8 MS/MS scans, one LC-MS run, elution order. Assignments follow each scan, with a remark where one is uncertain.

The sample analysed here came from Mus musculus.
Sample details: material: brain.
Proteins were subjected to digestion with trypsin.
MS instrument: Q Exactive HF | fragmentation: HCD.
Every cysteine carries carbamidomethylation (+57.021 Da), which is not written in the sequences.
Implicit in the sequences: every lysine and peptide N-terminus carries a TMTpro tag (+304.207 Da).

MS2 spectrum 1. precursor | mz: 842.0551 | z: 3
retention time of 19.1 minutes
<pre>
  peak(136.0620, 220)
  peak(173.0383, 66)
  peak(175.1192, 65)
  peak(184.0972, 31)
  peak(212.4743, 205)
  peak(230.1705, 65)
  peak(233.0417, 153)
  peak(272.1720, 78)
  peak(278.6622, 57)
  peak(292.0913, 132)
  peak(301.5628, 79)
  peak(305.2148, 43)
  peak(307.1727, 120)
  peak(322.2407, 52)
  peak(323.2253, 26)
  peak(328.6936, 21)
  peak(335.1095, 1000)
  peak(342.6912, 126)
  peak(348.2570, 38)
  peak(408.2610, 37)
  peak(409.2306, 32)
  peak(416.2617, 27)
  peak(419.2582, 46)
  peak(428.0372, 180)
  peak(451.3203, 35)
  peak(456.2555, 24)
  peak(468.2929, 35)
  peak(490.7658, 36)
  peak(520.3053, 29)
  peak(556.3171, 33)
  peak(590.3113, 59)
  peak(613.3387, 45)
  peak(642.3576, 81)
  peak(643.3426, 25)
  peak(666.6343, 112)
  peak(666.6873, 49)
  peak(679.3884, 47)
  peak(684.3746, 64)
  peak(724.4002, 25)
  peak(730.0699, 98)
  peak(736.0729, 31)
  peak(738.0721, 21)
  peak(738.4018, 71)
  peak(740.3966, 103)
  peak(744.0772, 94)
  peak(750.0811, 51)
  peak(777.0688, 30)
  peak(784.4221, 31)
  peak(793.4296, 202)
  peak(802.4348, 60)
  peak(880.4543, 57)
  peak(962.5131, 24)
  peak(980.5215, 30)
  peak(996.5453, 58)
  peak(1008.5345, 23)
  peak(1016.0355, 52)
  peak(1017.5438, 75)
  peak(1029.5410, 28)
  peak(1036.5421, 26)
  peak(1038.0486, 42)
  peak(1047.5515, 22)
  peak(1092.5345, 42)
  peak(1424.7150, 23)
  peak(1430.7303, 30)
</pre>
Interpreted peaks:
175.1192 y1 +R
272.1720 y2 +P
409.2306 y3 +H
643.3426 y5 +PH
740.3966 y6 +P
419.2582 b2 +GG
556.3171 b3 +H
278.6622 b3++
613.3387 b4 +G
307.1727 b4++
684.3746 b5 +A
342.6912 b5++
456.2555 b7++ +IN
880.4543 y8-H3PO4
1092.5345 y10-H3PO4
980.5215 b8-H3PO4
490.7658 b8-H3PO4++
305.2148 whole tag
Sequences that fit: {"GGHGAINS[Phospho]PSAPDAS[Phospho]PPHHPR selected as M+1": "85%"}
Cleavages seen: 10 of 20

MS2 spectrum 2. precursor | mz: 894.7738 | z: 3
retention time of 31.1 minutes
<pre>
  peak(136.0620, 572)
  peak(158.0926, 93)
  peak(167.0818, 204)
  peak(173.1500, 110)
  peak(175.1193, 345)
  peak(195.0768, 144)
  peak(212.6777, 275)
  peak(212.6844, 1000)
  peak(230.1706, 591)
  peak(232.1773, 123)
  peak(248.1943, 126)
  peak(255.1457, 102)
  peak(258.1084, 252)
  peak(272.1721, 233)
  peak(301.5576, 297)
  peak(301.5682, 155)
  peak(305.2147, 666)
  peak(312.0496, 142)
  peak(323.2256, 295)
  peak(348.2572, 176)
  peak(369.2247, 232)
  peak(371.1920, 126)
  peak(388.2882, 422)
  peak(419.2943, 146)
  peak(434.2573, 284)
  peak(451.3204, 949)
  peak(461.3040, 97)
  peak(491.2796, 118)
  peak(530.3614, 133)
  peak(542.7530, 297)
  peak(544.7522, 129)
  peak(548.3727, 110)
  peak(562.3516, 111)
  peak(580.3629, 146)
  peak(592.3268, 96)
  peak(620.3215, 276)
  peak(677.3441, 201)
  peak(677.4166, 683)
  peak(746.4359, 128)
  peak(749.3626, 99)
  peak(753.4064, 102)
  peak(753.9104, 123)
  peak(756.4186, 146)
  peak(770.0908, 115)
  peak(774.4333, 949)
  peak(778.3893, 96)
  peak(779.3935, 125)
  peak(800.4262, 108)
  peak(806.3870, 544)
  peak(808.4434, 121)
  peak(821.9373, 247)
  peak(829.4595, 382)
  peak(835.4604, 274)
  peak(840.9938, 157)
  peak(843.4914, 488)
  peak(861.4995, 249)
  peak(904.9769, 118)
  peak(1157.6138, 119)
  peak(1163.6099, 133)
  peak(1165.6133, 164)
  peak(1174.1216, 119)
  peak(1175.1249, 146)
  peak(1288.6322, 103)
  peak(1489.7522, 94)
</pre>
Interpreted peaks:
451.3204 y1 +K
580.3629 y2 +E
677.4166 y3 +P
434.2573 b1 +E
491.2796 b2 +G
620.3215 b3 +E
677.3441 b4 +G
806.3870 b5 +E
562.3516 y2-H2O
746.4359 y4-H3PO4
843.4914 y5-H3PO4
753.4064 b9-H3PO4++
821.9373 b10-H3PO4++
592.3268 a3
778.3893 a5
305.2147 whole tag
753.9104 b9-H3PO4++ isotope
779.3935 a5 isotope
Sequences that fit: {"EGEGEPKS[Phospho]THPS[Phospho]PEK selected as M+1": "60%", "EGEGEPKST[Phospho]HPS[Phospho]PEK selected as M+1": "40%"}
The site of the modification is ambiguous.

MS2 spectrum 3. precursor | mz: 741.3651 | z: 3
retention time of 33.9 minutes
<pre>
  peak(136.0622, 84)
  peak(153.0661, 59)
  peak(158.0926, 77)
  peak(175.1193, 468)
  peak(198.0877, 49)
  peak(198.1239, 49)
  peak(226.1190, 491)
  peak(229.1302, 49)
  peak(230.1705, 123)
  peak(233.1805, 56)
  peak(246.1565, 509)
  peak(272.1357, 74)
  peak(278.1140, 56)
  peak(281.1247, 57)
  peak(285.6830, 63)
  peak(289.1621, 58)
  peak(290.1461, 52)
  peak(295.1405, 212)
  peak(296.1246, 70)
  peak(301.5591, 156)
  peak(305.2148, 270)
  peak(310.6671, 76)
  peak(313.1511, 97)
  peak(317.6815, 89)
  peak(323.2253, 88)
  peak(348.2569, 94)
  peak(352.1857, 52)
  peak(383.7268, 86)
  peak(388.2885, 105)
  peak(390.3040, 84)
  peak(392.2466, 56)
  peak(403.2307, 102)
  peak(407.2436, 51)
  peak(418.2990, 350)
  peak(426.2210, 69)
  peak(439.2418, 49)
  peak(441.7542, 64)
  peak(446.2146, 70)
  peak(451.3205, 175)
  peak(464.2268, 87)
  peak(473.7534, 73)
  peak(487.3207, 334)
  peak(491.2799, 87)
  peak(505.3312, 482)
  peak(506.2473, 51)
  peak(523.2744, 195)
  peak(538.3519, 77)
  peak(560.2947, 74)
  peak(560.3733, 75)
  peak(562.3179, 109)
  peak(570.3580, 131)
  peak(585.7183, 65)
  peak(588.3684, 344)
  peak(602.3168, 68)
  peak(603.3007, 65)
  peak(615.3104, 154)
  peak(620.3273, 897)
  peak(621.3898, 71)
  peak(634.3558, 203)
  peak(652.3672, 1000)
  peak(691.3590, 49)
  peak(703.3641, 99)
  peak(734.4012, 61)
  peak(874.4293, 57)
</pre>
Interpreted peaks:
175.1193 y1 +R
289.1621 y2 +N
426.2210 y3 +H
523.2744 y4 +P
620.3273 y5 +P
310.6671 y5++
418.2990 b1 +L
505.3312 b2 +S
652.3672 b3 +M[Oxidation]
158.0926 y1-NH3
272.1357 y2-NH3
506.2473 y4-NH3
603.3007 y5-NH3
703.3641 y6-H3PO4
352.1857 y6-H3PO4++
487.3207 b2-H2O
588.3684 b3-CH4SO
634.3558 b3-H2O
390.3040 a1
198.1239 internal PQ-CO
226.1190 internal PQ
295.1405 internal PQS-H2O
313.1511 internal PQS
446.2146 internal PPHN
305.2148 whole tag
Sequences that fit: {"LSM[Oxidation]PQSAAVNTT[Phospho]PPHNR selected as M+1": "85%", "LSM[Oxidation]PQS[Phospho]AAVNTTPPHNR selected as M+1": "10%"}
The site of the modification is ambiguous.
Cleavages seen: 8 of 16

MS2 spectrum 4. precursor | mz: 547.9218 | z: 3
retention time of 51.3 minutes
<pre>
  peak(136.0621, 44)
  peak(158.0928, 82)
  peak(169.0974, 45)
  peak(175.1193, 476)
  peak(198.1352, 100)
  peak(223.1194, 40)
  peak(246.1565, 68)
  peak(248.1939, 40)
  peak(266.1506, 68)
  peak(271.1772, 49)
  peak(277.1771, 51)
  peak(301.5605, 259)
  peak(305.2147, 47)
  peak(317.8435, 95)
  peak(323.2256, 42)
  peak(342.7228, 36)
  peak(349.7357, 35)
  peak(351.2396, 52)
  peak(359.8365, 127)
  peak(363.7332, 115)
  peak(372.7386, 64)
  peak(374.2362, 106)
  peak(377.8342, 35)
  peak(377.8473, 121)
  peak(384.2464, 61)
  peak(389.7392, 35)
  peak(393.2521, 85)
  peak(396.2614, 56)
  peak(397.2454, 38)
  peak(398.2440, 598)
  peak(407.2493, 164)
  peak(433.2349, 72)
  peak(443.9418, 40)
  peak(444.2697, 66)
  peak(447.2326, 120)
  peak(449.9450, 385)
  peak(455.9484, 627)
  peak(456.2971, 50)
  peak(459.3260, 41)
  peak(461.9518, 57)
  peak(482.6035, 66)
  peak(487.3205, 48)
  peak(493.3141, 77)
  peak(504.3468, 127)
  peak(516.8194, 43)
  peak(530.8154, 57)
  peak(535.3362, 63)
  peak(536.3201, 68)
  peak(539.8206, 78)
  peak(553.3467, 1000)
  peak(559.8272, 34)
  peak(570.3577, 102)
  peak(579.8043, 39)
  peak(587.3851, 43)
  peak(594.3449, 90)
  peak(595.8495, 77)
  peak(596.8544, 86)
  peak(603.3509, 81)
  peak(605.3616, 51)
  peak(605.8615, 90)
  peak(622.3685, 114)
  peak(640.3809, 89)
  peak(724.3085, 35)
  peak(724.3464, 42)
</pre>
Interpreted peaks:
175.1193 y1 +R
456.2971 y4 +PAI
553.3467 y5 +P
277.1771 y5++
158.0928 y1-NH3
271.1772 y2-NH3
536.3201 y5-NH3
622.3685 y6-H3PO4
389.7392 y7-H3PO4++
487.3205 b2-H3PO4
266.1506 internal PPA
305.2147 whole tag
Sequences that fit: {"S[Phospho]LT[Phospho]RS[Phospho]PPAIR": "98%"}
Error: +1.3 ppm
Cleavages seen: 3 of 9
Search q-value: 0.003

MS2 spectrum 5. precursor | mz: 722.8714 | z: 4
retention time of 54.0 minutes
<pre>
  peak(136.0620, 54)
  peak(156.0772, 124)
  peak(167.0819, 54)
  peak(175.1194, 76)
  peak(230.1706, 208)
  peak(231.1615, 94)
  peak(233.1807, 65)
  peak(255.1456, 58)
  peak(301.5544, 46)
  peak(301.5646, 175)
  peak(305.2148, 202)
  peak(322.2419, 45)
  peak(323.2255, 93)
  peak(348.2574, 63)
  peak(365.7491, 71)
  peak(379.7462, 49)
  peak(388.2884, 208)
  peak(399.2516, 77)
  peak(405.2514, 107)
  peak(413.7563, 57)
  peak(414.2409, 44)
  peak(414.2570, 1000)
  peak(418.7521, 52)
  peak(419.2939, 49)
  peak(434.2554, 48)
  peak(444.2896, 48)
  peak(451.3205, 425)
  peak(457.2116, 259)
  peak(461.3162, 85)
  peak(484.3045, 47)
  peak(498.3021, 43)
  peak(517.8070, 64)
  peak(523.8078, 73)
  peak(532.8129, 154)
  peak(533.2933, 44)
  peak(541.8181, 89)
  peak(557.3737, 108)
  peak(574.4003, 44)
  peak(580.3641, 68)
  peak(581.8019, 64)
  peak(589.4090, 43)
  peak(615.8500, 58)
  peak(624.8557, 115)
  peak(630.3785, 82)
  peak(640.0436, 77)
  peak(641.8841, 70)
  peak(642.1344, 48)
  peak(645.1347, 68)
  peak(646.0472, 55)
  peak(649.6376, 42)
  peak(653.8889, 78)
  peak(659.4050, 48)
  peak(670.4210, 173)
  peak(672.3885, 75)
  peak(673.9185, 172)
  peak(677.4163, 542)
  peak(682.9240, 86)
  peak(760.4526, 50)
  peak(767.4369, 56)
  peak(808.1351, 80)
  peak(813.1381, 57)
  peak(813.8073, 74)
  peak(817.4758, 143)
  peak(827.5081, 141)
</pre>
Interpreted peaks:
451.3205 y1 +K
580.3641 y2 +E
677.4163 y3 +P
461.3162 b1 +R
231.1615 b1++
574.4003 b2 +L
379.7462 b4++ +PS
659.4050 y3-H2O
760.4526 y4-H3PO4
817.4758 y5-H3PO4
673.9185 y7-H3PO4++
557.3737 b2-NH3
827.5081 b5-H3PO4
414.2570 b5-H3PO4++
498.3021 b7-H3PO4++
541.8181 b8-H3PO4++
581.8019 b8-H2O++
305.2148 whole tag
Sequences that fit: {"RLPSS[Phospho]PASPS[Phospho]PKGT[Phospho]PEK": "60%", "RLPSS[Phospho]PAS[Phospho]PSPKGT[Phospho]PEK": "35%"}
The site of the modification is ambiguous.

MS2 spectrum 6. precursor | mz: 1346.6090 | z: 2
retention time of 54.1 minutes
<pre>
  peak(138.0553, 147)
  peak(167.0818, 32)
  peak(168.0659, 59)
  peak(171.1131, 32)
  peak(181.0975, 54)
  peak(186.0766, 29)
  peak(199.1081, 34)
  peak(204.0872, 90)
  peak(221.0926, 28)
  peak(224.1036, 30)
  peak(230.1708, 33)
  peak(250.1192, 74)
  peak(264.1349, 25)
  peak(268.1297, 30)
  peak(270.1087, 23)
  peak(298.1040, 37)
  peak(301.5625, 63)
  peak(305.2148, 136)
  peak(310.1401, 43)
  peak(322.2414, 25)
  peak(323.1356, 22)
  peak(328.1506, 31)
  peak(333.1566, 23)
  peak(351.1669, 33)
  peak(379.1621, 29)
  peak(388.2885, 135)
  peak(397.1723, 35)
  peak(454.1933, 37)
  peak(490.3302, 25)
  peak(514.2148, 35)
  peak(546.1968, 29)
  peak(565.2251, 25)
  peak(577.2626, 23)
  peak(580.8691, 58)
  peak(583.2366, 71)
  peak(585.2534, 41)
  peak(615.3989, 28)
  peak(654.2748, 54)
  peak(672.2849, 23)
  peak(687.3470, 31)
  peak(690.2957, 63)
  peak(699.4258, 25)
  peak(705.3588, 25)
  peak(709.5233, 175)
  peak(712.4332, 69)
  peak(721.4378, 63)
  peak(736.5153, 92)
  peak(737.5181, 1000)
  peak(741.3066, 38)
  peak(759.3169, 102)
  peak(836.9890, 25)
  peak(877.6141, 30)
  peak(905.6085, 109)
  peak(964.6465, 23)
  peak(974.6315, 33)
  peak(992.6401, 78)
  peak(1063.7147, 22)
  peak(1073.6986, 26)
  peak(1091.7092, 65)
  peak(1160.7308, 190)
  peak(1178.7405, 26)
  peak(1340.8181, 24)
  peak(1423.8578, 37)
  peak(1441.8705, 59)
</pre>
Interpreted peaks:
690.2957 y7
737.5181 b1 +K
905.6085 b3 +PA
992.6401 b4 +S
1091.7092 b5 +V
672.2849 y7-H2O
759.3169 y8-H3PO4
974.6315 b4-H2O
1073.6986 b5-H2O
1160.7308 b6-H3PO4
709.5233 a1
877.6141 a3
964.6465 a4
1063.7147 a5
171.1131 internal PT-CO
181.0975 internal PT-H2O
199.1081 internal PT
310.1401 internal PTE-H2O
328.1506 internal PTE
514.2148 internal PTEGE
585.2534 internal PTEGEA
305.2148 whole tag
Sequences that fit: {"KPASVS[Phospho]PTT[Phospho]PTS[Phospho]PTEGEAS": "55%", "KPASVS[Phospho]PT[Phospho]TPTS[Phospho]PTEGEAS": "10%", "KPASVSPT[Phospho]T[Phospho]PTS[Phospho]PTEGEAS": "5%"}
The site of the modification is ambiguous.

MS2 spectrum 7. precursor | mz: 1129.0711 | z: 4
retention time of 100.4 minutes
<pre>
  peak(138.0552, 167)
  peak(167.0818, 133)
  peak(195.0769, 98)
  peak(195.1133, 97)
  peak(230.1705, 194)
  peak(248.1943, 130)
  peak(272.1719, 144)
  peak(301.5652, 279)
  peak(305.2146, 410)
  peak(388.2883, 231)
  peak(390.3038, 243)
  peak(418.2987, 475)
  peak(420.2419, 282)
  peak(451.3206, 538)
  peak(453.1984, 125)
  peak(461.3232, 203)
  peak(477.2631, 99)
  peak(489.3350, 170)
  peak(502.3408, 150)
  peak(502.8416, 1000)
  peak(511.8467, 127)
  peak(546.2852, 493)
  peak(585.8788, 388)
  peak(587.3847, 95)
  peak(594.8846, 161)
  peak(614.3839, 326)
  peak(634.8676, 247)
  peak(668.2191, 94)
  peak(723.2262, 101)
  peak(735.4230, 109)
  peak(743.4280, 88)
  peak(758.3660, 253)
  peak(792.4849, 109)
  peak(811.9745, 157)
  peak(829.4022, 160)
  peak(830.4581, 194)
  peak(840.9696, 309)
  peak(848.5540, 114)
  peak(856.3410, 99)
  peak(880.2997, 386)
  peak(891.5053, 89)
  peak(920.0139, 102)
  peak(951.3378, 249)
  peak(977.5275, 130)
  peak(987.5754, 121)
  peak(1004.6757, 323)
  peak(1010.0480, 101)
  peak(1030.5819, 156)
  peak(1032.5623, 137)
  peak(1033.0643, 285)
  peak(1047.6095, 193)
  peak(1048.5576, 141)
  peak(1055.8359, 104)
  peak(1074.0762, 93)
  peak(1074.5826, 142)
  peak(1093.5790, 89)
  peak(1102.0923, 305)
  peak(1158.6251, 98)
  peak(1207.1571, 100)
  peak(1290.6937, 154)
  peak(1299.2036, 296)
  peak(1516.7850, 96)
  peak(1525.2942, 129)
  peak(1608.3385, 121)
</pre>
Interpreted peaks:
272.1719 y2 +PR
792.4849 y7
1047.6095 y10 +PAS
735.4230 y14++
840.9696 y16++ +PN
418.2987 b1 +I
489.3350 b2 +A
461.3232 b3++ +K
1030.5819 y10-NH3
1010.0480 y20-H3PO4++
1102.0923 y22-H3PO4++
1158.6251 y23-H3PO4++
1207.1571 y24-H3PO4++
1299.2036 y26-H3PO4++
1525.2942 y30-H3PO4++
1004.6757 b4-H3PO4
502.8416 b4-H3PO4++
634.8676 b6-H3PO4++
390.3038 a1
453.1984 internal PPEE
305.2146 whole tag
Sequences that fit: {"IAKT[Phospho]PS[Phospho]PPEEPSPLPSPTAS[Phospho]PNHTLAPASPAPVRPR": "40%", "IAKT[Phospho]PS[Phospho]PPEEPSPLPSPT[Phospho]ASPNHTLAPASPAPVRPR": "20%", "IAKT[Phospho]PS[Phospho]PPEEPSPLPS[Phospho]PTASPNHTLAPASPAPVRPR": "10%"}
The site of the modification is ambiguous.

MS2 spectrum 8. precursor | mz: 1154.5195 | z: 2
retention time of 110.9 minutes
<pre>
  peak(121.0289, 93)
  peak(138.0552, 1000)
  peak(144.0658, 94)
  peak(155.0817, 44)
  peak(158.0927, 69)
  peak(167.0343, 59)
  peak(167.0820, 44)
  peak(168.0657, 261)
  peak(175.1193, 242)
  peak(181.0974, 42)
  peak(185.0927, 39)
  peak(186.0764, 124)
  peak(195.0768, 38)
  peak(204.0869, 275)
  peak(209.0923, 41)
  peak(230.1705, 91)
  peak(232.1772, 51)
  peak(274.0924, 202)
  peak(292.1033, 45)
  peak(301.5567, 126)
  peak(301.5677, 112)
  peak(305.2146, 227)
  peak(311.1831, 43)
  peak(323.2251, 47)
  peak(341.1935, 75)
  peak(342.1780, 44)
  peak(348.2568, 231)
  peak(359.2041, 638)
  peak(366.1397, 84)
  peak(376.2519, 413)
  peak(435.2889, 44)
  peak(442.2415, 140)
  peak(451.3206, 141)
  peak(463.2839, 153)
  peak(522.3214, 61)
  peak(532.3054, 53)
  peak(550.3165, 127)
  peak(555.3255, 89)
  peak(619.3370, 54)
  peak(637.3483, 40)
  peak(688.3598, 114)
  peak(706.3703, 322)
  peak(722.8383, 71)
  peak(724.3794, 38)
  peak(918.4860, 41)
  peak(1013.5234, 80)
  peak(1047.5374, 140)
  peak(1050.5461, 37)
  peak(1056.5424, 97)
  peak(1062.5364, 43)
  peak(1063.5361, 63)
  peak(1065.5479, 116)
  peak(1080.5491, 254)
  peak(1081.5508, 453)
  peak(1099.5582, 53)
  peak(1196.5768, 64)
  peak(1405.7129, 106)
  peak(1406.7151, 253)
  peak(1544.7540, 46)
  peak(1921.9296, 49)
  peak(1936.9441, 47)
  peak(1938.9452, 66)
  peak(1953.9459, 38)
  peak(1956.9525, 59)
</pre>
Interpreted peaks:
175.1193 y1 +R
359.2041 y3 +PS
376.2519 b1 +A
463.2839 b2 +S
550.3165 b3 +S
637.3483 b4 +S
158.0927 y1-NH3
341.1935 y3-H2O
342.1780 y3-NH3
442.2415 y4-H3PO4
555.3255 y5-H3PO4
1080.5491 y9-H3PO4
1405.7129 y12-H3PO4
532.3054 b3-H2O
619.3370 b4-H2O
706.3703 b5-H3PO4
348.2568 a1
435.2889 a2
522.3214 a3
305.2146 whole tag
1081.5508 y9-H3PO4 isotope
1406.7151 y12-H3PO4 isotope
Sequences that fit: {"ASSSS[Phospho]PLDYSFQLT[Phospho]PSR selected as M+1": "90%"}
Cleavages seen: 6 of 16